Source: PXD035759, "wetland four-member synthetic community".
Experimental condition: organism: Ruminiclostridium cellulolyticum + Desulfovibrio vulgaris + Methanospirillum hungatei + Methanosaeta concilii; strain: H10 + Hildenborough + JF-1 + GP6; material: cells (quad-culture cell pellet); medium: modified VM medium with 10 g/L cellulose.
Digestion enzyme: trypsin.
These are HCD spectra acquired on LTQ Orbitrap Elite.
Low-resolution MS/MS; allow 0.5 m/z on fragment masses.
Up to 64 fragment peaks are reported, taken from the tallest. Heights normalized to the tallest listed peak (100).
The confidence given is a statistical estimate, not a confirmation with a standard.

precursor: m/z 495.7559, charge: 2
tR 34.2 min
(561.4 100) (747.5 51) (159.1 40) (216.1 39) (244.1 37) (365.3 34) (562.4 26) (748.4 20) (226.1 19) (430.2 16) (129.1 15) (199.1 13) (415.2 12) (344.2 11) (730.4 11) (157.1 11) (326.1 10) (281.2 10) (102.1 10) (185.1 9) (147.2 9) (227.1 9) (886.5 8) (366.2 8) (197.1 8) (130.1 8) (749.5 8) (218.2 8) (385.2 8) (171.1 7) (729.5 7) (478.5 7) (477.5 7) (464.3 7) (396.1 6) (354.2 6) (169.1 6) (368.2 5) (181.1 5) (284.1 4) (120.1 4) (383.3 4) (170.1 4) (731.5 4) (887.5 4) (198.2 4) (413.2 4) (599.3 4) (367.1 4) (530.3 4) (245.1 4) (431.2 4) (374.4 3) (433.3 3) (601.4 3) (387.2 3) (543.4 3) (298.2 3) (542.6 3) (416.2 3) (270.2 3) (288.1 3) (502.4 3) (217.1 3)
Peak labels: 147.2 y1 | 218.2 y2 | 365.3 y3 | 464.3 y4 | 561.4 y5 | 281.2 y5++ | 747.5 y6 | 244.1 b2 | 430.2 b3 | 129.1 y1-H2O | 543.4 y5-H2O | 729.5 y6-H2O | 730.4 y6-NH3 | 226.1 b2-H2O | 413.2 b3-NH3 | 216.1 a2 | 120.1 Imm-F | 159.1 Imm-W | 366.2 y3 iso1 | 431.2 b3 iso1 | 562.4 y5 iso1 | 731.5 y6-NH3 iso1 | 748.4 y6 iso1
Sequence: NEWPVFAK [99%]
Matched intensity: 66%
Bonds covered: 6 of 7
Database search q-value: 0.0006
Taxon: Ruminiclostridium cellulolyticum
Neutral mass: 989.497 Da
Residues whose order the peaks leave open: N1-E2